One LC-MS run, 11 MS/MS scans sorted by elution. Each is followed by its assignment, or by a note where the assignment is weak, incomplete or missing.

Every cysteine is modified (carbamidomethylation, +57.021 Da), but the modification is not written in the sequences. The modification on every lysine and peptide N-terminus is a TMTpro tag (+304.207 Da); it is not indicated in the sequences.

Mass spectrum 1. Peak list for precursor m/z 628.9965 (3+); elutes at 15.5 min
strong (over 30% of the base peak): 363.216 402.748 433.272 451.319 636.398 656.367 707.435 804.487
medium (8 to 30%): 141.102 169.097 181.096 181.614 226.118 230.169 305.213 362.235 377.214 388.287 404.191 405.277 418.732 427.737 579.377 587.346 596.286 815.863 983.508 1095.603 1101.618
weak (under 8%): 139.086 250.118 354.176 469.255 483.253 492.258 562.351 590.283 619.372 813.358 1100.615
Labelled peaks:
451.319  y1 +K
579.377  y2 +Q
636.398  y3 +G
707.435  y4 +A
804.487  y5 +P
402.748  y5^2
362.235  b1 +G
433.272  b2 +A
587.346  b4 +PG
562.351  y2-NH3
619.372  y3-NH3
656.367  b5-H3PO4
983.508  b8-H3PO4
405.277  a2
141.102  int AP-CO
169.097  int AP
226.118  int APG
354.176  int PAGQ
305.213  whole tag
Best hit: GAPGS[+79.9663]PTEPAGQK, very strong

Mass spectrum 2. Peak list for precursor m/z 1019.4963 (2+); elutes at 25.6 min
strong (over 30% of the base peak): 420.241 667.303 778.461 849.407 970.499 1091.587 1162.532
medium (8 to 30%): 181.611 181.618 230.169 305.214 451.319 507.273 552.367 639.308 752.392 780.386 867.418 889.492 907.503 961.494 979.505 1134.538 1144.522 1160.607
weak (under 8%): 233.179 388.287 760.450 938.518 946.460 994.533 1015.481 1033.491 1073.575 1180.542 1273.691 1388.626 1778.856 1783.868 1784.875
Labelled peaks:
451.319  y1 +K
552.367  y2 +T
778.461  y4 +PE
907.503  y5 +E
994.533  y6 +S
1091.587  y7 +P
420.241  b1 +D
507.273  b2 +S
667.303  b3 +C
780.386  b4 +I
760.450  y4-H2O
889.492  y5-H2O
1073.575  y7-H2O
1160.607  y8-H3PO4
1273.691  y9-H3PO4
849.407  b5-H3PO4
946.460  b6-H3PO4
1033.491  b7-H3PO4
1162.532  b8-H3PO4
1388.626  b10-H3PO4
639.308  a3
752.392  a4
970.499  p-H3PO4^2
305.214  whole tag
Best hit: DSCIS[+79.9663]PSEPETK, strong

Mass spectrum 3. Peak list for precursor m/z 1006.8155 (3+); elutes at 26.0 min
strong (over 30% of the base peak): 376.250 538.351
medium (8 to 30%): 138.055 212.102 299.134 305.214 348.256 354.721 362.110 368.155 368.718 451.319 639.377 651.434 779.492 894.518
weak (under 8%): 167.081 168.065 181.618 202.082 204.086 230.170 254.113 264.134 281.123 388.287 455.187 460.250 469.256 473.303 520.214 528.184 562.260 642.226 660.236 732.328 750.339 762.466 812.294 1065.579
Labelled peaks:
451.319  y1 +K
538.351  y2 +S
651.434  y3 +L
779.492  y4 +Q
894.518  y5 +D
1065.579  y7 +GN
376.250  b1 +A
473.303  b2 +P
762.466  y4-NH3
639.377  b4-H3PO4
348.256  a1
202.082  int SN
212.102  int PN
281.123  int PSN-H2O
299.134  int PSN
362.110  int PPS[+79.9663]
660.236  int PPS[+79.9663]PSN
305.214  whole tag
Best hit: APPS[+79.9663]PSNSTPNSSSGSNGNDQLSK, strong

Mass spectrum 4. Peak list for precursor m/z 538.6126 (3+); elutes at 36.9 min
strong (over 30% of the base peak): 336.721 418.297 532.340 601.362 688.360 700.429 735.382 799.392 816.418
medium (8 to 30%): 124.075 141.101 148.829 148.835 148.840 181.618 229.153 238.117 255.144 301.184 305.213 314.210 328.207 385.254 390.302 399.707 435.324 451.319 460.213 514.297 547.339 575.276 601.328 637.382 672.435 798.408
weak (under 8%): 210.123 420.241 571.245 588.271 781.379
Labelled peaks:
229.153  y2 +PL
385.254  y3 +R
514.297  y4 +E
601.328  y5 +S
688.360  y6 +S
816.418  y7 +Q
418.297  b1 +L
532.340  b2 +N
798.408  b4 +S[+79.9663]V
799.392  y7-NH3
399.707  y7-H2O^2
601.362  b3-H3PO4
700.429  b4-H3PO4
781.379  b4-NH3
390.302  a1
460.213  int SSER
305.213  whole tag
Best hit: LNS[+79.9663]VQSSERPL, very strong

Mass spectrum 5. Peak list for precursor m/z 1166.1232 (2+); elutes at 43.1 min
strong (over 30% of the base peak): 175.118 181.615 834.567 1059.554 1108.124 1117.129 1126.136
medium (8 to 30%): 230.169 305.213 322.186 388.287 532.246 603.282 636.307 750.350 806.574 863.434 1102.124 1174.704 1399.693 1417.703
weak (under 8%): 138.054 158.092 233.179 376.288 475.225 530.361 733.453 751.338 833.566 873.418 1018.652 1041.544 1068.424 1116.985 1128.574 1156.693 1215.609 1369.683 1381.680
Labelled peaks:
175.118  y1 +R
475.225  y4 +GQD
532.246  y5 +G
603.282  y6 +A
750.350  y7 +F
863.434  y8 +I
1059.554  y10 +PV
834.567  b2 +PK
1018.652  b4 +PS
158.092  y1-NH3
1041.544  y10-H2O
1128.574  y11-H3PO4
1215.609  y12-H3PO4
1399.693  y14-H3PO4
1174.704  b6-H3PO4
806.574  a2
1117.129  p-H3PO4^2
530.361  int KP
305.213  whole tag
Best hit: PKPSSS[+79.9663]PVIFAGGQDR, very strong

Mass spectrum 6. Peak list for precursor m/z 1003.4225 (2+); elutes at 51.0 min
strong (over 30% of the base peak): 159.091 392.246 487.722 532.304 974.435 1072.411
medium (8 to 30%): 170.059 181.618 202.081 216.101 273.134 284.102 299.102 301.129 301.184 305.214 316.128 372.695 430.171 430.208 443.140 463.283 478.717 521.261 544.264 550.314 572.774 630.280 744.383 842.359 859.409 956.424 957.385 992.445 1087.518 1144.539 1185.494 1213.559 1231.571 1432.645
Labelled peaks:
392.246  b1 +S
463.283  b2 +A
630.280  b3 +S[+79.9663]
842.359  b5 +PD
957.385  b6 +D
1072.411  b7 +D
1185.494  b8 +L
532.304  b3-H3PO4
744.383  b5-H3PO4
859.409  b6-H3PO4
974.435  b7-H3PO4
1087.518  b8-H3PO4
1144.539  b9-H3PO4
1231.571  b10-H3PO4
1432.645  b12-H3PO4
202.081  int SN
273.134  int NW-CO
301.129  int NW
316.128  int WE
430.171  int NWE
443.140  int PDDD
159.091  imm(W)
305.214  whole tag
Best hit: SAS[+79.9663]PDDDLGSSNWEAA, very strong

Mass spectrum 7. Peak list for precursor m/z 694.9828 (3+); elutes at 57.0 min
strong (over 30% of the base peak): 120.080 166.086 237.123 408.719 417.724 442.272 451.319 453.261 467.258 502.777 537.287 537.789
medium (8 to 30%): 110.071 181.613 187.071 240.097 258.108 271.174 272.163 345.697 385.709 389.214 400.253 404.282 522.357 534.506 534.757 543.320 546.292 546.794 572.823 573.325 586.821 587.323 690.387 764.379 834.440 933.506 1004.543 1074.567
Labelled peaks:
166.086  y1 +F
237.123  y2 +A
442.272  b1 +H
543.320  b2 +T
272.163  b2^2
690.387  b3 +F
345.697  b3^2
389.214  b4^2 +S
834.440  b5 +G
417.724  b5^2
933.506  b6 +V
467.258  b6^2
1004.543  b7 +A
502.777  b7^2
408.719  b5-H2O^2
537.287  b8-H3PO4^2
586.821  b9-H3PO4^2
187.071  int GE
240.097  int GEA-H2O
258.108  int GEA
110.071  imm(H)
120.080  imm(F)
537.789  b8-H3PO4^2 13C
587.323  b9-H3PO4^2 13C
Best hit: HTFSGVAS[+79.9663]VESSSGEAF, moderate / HTFSGVASVESSS[+79.9663]GEAF, very weak / HTFSGVASVESS[+79.9663]SGEAF, very weak / HTFSGVASVES[+79.9663]SSGEAF, very weak

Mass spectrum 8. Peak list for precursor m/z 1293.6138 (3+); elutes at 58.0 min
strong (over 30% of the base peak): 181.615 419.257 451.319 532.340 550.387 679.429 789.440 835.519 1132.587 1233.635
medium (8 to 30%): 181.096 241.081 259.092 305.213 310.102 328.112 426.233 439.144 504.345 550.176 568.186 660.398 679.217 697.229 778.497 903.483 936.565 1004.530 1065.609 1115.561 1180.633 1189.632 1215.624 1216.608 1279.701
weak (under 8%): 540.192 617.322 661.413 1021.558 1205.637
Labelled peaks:
451.319  y1 +K
550.387  y2 +V
679.429  y3 +E
778.497  y4 +V
835.519  y5 +G
936.565  y6 +T
1065.609  y7 +E
1180.633  y8 +D
1279.701  y9 +V
419.257  b1 +N
532.340  b2 +I
660.398  b3 +Q
789.440  b4 +E
903.483  b5 +N
1004.530  b6 +T
1132.587  b7 +Q
1233.635  b8 +T
661.413  y3-H2O
1115.561  b7-NH3
1215.624  b8-H2O
1216.608  b8-NH3
504.345  a2
1205.637  a8
241.081  int EE-H2O
259.092  int EE
305.213  whole tag
Best hit: NIQENTQTPT[+79.9663]VQEESEEEEVDETGVEVK, weak / NIQENTQTPTVQEES[+79.9663]EEEEVDETGVEVK, weak

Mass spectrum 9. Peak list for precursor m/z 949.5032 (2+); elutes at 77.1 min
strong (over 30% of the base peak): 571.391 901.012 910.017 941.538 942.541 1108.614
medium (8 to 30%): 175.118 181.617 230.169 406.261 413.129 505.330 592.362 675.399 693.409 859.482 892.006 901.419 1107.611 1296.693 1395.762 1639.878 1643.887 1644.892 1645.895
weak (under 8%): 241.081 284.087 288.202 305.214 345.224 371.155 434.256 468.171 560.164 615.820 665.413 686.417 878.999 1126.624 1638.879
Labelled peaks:
175.118  y1 +R
288.202  y2 +L
345.224  y3 +G
571.391  y5 +LL
686.417  y6 +D
941.538  y9 +PSA
406.261  b1 +T
505.330  b2 +V
592.362  b3 +S
693.409  b4 +T
1107.611  y11-H3PO4
675.399  b4-H2O
859.482  b6-H3PO4
665.413  a4
371.155  int PSAD
305.214  whole tag
Best hit: TVSTPS[+79.9663]PSADLLGLR, very strong

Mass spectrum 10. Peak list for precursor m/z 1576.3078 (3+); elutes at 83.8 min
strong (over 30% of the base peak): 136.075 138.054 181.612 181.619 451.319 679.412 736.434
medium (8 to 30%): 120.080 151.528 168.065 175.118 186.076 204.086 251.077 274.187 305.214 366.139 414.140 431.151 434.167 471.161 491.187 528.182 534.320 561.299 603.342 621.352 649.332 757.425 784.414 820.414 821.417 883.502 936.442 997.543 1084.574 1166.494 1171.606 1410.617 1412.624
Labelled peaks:
175.118  y1 +R
274.187  y2 +V
561.299  y5 +GTE
820.414  y8 +ATS
534.320  b2 +TQ
621.352  b3 +S
784.414  b4 +Y
603.342  b3-H2O
120.080  imm(F)
136.075  imm(Y)
305.214  whole tag
821.417  y8 13C
Best hit: TQSYPT[+79.9663]DWSDDESNNPFSSTDANGDSNPFDDDATSGTEVR selected as M+1, very weak / TQSYPT[+79.9663]DWSDDESNNPFSSTDAN[+0.9840]GDSNPFDDDATSGTEVR, very weak / TQSYPTDWS[+79.9663]DDESNNPFSSTDANGDSNPFDDDATSGTEVR selected as M+1, very weak / TQSYPTDWSDDESNNPFSSTDANGDS[+79.9663]NPFDDDATSGTEVR selected as M+1, very weak

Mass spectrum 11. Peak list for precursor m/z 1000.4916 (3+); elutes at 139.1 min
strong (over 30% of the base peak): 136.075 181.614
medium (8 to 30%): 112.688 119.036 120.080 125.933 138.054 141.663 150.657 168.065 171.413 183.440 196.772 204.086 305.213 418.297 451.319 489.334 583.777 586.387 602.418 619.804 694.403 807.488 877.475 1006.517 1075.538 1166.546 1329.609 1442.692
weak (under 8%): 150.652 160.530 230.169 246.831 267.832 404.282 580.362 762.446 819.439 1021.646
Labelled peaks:
451.319  y1 +K
580.362  y2 +E
694.403  y3 +N
807.488  y4 +L
418.297  b1 +L
489.334  b2 +A
602.418  b3 +I
762.446  b4 +C
877.475  b5 +D
1006.517  b6 +E
1166.546  b7 +C
1329.609  b8 +Y
1442.692  b9 +I
136.075  imm(Y)
305.213  whole tag
Best hit: LAICDECYITEMEM[+15.9949]LLNEK, weak / LAICDECYITEM[+15.9949]EMLLNEK, weak

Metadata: Species sampled: Homo sapiens. Urea lysis, reduction/alkylation, LysC/trypsin digestion, TMT16 labelling, pooling, Fe-NTA phosphopeptide enrichment, StageTip desalting; hrMS2 on Orbitrap Eclipse (flow-through fractionated by basic reverse phase for RTS-SPS-MS3). Recorded for this sample: strain: RPE1; material: cells; tmt mix: wild type and Cdh1 mutant, barasertib and untreated. The sample was digested using trypsin. Fragmentation: HCD; instrument: Orbitrap Eclipse.